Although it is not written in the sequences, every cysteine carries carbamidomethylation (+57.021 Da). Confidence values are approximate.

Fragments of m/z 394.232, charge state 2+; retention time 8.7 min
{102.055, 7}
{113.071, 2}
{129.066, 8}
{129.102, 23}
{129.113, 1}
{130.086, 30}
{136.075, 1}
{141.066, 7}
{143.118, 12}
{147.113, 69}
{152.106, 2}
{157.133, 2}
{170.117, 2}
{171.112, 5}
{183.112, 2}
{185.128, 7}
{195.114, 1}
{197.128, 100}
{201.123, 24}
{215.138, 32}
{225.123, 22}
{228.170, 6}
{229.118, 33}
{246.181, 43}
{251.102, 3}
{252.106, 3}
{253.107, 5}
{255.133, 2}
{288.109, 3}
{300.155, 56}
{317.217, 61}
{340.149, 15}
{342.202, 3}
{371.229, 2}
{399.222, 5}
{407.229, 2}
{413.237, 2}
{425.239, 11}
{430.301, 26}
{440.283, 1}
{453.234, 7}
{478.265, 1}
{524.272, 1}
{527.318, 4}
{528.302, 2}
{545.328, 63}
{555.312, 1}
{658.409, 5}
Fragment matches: a1 (102.055) | y1-H2O (129.102) | y1-NH3 (130.086) | int AV-CO (143.118) | y1 (147.113) | int LA-CO (157.133) | int AV (171.112) | int LA (185.128) | int LD-CO (201.123) | a2 (215.138) | b2-H2O (225.123) | y2-H2O (228.170) | int LD (229.118) | y2 (246.181) | int DLA (300.155) | y3 (317.217) | b3-H2O (340.149) | int LDL (342.202) | int DLAV (399.222) | int LDLA (413.237) | y4 (430.301) | b4-H2O (453.234) | b5-H2O (524.272) | y5-H2O (527.318) | y5-NH3 (528.302) | y5 (545.328) | y6 (658.409)
Top candidate: ELDLAVK
Confidence: 0.99
Alternatives: -
Chemical formula: C35H62N8O12 | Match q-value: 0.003 | Precursor neutral mass: 786.449 Da

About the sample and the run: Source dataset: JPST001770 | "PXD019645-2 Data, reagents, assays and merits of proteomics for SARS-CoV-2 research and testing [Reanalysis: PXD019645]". For digestion, trypsin was used. Acquisition instrument: Orbitrap Fusion Lumos.